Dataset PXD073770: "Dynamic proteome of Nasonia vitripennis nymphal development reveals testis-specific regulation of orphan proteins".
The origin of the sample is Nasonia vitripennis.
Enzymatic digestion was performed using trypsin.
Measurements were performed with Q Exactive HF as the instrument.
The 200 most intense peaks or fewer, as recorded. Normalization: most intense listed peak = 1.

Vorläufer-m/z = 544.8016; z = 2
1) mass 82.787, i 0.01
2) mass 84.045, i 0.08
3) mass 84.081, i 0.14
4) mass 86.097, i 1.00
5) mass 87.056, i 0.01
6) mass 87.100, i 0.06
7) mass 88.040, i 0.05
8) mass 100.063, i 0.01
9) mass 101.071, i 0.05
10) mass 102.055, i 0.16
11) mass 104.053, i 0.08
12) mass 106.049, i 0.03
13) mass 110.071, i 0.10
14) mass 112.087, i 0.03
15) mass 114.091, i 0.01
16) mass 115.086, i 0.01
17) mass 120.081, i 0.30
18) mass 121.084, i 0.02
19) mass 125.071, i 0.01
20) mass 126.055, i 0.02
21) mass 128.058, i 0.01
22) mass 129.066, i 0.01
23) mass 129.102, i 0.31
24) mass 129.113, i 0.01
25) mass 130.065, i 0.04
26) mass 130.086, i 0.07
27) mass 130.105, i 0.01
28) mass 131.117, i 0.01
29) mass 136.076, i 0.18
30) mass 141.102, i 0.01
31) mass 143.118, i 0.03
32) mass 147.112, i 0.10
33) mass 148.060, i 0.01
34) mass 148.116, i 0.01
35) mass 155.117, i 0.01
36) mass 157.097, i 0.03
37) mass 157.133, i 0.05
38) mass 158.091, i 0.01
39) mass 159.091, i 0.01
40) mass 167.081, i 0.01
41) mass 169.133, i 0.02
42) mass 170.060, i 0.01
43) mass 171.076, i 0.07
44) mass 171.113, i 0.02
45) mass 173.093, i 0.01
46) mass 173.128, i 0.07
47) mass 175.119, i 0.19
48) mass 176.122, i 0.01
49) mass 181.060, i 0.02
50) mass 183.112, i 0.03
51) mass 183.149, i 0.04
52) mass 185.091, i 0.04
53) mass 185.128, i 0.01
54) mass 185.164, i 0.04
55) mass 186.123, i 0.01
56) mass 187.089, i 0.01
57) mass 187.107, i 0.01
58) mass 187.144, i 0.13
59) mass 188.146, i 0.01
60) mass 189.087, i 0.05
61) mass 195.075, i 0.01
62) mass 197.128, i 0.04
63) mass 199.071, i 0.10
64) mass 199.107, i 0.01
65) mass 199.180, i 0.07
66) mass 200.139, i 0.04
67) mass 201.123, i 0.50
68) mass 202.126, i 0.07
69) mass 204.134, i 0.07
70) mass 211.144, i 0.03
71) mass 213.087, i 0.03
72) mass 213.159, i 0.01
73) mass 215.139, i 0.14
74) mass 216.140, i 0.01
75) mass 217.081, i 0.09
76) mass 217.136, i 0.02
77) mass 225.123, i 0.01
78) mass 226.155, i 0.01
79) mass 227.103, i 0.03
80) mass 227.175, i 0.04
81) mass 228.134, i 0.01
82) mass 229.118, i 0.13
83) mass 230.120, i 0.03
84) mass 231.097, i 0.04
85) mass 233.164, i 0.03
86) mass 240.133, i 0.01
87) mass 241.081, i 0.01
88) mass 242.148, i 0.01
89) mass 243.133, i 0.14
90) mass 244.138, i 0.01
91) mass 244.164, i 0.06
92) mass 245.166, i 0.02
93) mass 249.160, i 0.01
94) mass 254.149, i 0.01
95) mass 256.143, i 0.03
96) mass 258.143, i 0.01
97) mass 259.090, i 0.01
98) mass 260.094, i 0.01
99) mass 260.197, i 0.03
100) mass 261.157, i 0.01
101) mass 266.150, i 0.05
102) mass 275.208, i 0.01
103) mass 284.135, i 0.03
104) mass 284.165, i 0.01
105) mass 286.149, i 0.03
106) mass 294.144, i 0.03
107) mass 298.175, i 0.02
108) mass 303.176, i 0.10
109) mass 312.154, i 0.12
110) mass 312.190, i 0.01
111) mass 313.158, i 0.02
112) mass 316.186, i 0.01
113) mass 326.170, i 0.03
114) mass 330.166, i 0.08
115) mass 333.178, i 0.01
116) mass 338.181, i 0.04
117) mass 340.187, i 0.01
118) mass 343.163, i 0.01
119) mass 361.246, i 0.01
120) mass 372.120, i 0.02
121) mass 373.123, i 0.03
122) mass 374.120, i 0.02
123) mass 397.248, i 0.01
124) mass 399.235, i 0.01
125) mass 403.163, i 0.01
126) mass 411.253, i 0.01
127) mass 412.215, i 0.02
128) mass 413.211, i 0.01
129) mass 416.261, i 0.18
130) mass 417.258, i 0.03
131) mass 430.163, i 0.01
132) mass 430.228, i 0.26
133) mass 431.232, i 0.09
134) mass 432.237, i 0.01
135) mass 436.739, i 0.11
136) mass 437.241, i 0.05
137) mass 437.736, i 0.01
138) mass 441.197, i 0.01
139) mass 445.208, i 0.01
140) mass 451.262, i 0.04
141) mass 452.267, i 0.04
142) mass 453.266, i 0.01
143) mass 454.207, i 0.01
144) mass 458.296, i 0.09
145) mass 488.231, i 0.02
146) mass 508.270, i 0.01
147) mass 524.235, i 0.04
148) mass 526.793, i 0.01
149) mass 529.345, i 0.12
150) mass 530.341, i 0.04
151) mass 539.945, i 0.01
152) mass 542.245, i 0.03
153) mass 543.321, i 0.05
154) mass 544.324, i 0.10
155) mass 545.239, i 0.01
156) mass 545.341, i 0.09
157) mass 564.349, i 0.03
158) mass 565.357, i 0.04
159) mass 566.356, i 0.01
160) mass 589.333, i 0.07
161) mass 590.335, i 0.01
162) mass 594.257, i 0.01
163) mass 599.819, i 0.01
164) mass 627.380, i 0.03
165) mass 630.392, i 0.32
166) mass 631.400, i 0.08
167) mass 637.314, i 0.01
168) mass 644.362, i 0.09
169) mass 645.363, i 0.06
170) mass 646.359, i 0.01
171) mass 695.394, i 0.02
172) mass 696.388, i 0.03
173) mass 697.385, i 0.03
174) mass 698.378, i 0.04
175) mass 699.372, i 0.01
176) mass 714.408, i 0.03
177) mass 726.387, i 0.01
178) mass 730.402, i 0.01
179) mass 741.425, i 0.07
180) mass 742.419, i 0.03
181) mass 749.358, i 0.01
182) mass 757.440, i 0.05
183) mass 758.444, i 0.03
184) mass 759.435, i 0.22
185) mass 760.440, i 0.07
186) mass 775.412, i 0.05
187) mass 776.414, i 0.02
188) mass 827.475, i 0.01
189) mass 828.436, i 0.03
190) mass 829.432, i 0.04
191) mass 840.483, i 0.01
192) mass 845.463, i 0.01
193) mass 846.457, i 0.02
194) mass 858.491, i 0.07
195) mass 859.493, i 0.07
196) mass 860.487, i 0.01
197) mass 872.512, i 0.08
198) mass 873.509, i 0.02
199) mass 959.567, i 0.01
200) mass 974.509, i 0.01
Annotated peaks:
- 84.045: imm. E-18
- 86.097: imm. L/I
- 87.100: imm. L/I 13C
- 101.071: imm. Q
- 102.055: a1
- 112.087: imm. R-17
- 129.113: imm. R
- 158.091: y1-17
- 175.119: y1
- 176.122: y1 13C
- 189.087: a2
- 199.071: b2-18
- 217.081: b2
- 286.149: y2-17
- 303.176: y2
- 312.154: b3-18
- 313.158: b3-18 13C
- 330.166: b3
- 399.235: y3-17
- 416.261: y3
- 441.197: b4-18
- 529.345: y4
- 542.245: b5-18
- 630.392: y5
- 631.400: y5 13C
- 741.425: y6-18
- 759.435: y6
- 760.440: y6 13C
- 872.512: y7
- 873.509: y7 13C
Match: ESLETLLQR, 99%
PTMs: none; Formula: C46H81N13O17; Theoretical neutral mass: 1087.5873 Da; Share of listed intensity explained: 34%; Bonds covered: 7 of 8; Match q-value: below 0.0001; Organism: Nasonia vitripennis
Looks chimeric with: DITLTLPEGK, 2+, precursor 543.81. Ions: y1 147.112, y2 204.134, b2 229.118, y3 333.178, y4 430.228, y6 644.362, y7 757.440, y8 858.491